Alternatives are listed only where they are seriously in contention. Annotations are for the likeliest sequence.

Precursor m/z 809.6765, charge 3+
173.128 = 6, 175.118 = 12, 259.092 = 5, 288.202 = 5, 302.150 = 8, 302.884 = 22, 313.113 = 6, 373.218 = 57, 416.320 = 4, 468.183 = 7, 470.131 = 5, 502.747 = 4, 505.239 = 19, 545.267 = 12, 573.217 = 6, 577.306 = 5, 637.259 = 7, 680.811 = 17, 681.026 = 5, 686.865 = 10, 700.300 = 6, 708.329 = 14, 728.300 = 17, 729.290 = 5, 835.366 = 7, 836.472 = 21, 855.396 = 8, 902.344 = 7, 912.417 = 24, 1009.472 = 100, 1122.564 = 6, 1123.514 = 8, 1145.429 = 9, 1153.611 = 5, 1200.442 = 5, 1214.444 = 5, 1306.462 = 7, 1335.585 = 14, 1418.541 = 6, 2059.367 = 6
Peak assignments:
ion	m/z
y1	175.12
y3	373.22
y5	545.27
y6	708.33
y7	855.40
y8	912.42
y9	1009.47
y9^2	505.24
y10	1122.56
b5	468.18
b7	728.30
b8	902.34
b10	1145.43
b10^2	573.22
b12	1418.54
a7	700.30
internal PGF	302.15
internal PGFYGD	637.26
Call: DHTGGPYC(+71.04)NEC(+57.02)LPGFYGDPTR
Assignment confidence: high, 90%
Mods: propionamide on C8 and carbamidomethylation on C11 | Precursor error: +0.9 ppm | Explained intensity: 65% | Precursor neutral mass: 2426.008 Da

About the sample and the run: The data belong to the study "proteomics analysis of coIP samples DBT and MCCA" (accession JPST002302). The specimen is from Mus musculus. The sample: genotype: wild type; treatment: anti-MCCA antibody pull-down. Digest: trypsin. The mass spectrometer used was Q Exactive, with HCD as the fragmentation method.